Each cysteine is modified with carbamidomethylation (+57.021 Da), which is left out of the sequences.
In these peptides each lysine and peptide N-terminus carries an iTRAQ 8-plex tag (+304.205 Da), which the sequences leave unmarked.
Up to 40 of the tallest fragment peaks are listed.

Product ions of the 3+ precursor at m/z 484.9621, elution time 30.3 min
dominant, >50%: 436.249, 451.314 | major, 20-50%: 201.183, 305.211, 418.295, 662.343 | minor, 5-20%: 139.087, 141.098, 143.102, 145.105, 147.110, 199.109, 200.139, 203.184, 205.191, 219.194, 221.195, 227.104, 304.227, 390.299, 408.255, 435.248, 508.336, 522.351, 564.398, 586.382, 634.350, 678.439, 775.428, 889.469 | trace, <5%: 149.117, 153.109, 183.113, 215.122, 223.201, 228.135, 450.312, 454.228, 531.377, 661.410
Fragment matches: tag ion = 305.21, a1 = 408.26, b1 = 436.25, y1 = 451.31, int(PEIN) = 454.23, y2 = 564.40, a3 = 634.35, y3-NH3 = 661.41, b3 = 662.34, y3 = 678.44, b4 = 775.43, b5 = 889.47
First choice: MPEINIK
Confidence: 0.90
Lower-ranked matches: none in contention
Modifications: only the fixed ones
Molecular formula: C51[13C]14H113N15[15N]2O17S
Calculated monoisotopic mass: 1451.8631 Da
Error: +0.9 ppm
Share of listed intensity explained: 48%
Protein: AHNAK nucleoprotein (Ahnak, E9Q616)
Neutral mass: 1451.864 Da
Stretches of unproven order: P2-E3

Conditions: Species: Mus musculus. The sample: material: cultured fibroblast cells; time: 24 h treatment; medium: DMEM with 10% fetal bovine serum; mixed in run: normal NIH-3T3 and Ras-transformed NIH-3T3 cells treated with vehicle (DMSO), geldanamycin, PU-H71 or pochoxime A. Proteolysis was carried out with trypsin. Recorded on TripleTOF 5600.